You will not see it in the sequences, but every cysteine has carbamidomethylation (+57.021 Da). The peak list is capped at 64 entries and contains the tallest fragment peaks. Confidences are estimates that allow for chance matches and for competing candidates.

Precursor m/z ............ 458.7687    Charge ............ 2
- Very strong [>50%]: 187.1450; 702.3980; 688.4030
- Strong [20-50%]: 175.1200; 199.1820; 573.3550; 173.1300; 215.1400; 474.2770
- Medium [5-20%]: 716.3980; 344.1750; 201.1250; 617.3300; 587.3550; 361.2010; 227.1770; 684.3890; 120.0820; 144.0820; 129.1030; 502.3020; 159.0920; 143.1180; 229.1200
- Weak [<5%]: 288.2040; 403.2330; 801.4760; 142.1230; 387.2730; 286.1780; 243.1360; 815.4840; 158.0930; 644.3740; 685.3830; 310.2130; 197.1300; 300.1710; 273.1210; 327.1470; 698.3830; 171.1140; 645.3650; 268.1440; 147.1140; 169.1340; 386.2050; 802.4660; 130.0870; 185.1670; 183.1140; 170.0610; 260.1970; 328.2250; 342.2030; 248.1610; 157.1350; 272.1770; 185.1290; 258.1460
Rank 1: TLEVIWR 0.99
Modified residues: none
Chemical formula: C43H69N11O11
Mass error: +5.5 ppm
Share of listed intensity explained: 54%
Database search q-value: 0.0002
Measured neutral mass: 915.523 Da
Stretches of unproven order: V4-I5
Identified fragments: 158.0930 (y1-NH3+) | 159.0920 (immonium W) | 175.1200 (y1+) | 187.1450 (a2+) | 197.1300 (b2-H2O+) | 201.1250 (EV-CO internal) | 215.1400 (b2+) | 229.1200 (EV internal) | 243.1360 (LE internal) | 272.1770 (IW-CO internal) | 300.1710 (IW internal) | 342.2030 (LEV internal) | 344.1750 (y2-NH3+) | 361.2010 (y2+) | 573.3550 (y4+) | 684.3890 (y5-H2O+) | 702.3980 (y5+) | 815.4840 (y6+)

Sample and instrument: In terms of species, the sample is from Arabidopsis thaliana. The digest was prepared with trypsin. The peptides were measured on Q Exactive.